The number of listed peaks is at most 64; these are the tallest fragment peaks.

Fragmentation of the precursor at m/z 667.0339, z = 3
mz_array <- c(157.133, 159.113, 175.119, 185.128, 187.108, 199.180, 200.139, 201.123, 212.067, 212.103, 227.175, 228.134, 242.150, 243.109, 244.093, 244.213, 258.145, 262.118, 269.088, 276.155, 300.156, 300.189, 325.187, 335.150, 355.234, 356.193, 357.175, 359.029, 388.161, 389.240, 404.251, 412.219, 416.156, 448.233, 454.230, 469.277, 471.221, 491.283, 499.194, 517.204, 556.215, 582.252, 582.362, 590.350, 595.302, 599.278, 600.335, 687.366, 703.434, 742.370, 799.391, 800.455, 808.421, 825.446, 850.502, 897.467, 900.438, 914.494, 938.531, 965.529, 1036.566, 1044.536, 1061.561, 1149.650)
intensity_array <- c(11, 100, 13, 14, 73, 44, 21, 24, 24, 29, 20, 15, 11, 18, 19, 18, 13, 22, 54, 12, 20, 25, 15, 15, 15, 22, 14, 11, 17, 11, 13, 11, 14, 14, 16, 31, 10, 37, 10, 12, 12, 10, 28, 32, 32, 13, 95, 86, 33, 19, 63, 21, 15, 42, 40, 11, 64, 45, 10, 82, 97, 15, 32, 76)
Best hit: IIQNIQDIFNLSPNIEK
Reliability: 99%
Modified residues: none | Theoretical neutral mass: 1998.0786 Da | Precursor error: +0.6 ppm | Matched intensity: 34% | Bond coverage: 12 of 16 | Precursor neutral mass: 1998.080 Da
Peak assignments:
m/z 199.18: a2+
m/z 227.18: b2+
m/z 258.15: y2-H2O+
m/z 276.16: y2+
m/z 325.19: internal PNI
m/z 355.23: b3+
m/z 356.19: internal IQN
m/z 357.18: internal IQD
m/z 389.24: y3+
m/z 412.22: internal NLSP
m/z 454.23: internal PNIE
m/z 469.28: b4+
m/z 471.22: internal NIQD
m/z 582.36: b5+
m/z 600.34: y5+
m/z 687.37: y6+
m/z 800.46: y7+
m/z 808.42: b7-NH3+
m/z 825.45: b7+
m/z 897.47: y8-NH3+
m/z 914.49: y8+
m/z 938.53: b8+
m/z 1044.54: y9-NH3+
m/z 1061.56: y9+

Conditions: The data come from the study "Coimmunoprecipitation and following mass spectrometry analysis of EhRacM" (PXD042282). Species: Entamoeba histolytica HM-1:IMSS. Experimental condition: strain: HM-1:IMSS; material: trophozoites; genotype: empty vector (pEhEx-HA mock); treatment: DSP crosslinking; medium: BIS medium; extract: anti-HA co-immunoprecipitation eluate. Enzyme: trypsin. The measurements were made on Orbitrap Fusion Lumos.